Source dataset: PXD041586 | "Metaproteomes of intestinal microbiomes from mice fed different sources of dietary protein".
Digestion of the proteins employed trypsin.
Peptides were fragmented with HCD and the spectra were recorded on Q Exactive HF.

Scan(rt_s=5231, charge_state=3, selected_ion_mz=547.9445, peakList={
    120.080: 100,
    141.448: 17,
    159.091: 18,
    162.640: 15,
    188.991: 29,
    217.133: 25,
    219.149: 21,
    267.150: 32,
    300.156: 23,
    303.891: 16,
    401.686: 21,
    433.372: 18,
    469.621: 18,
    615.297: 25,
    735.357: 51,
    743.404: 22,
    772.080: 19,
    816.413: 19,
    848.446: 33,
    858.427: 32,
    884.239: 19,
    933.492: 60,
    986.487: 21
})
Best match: ADLLGWQDTGSHITK (strong, 90%)
Modified residues: none; Calculated monoisotopic mass: 1640.8158 Da; Precursor mass error: -2.5 ppm; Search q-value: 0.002; Stretches of unproven order: A1-L3, G5-W6, T9-K15
Identified fragments: 743.404: y7 | 858.427: y8 | 986.487: y9 | 615.297: y11(2+) | 300.156: b3 | 159.091: imm. W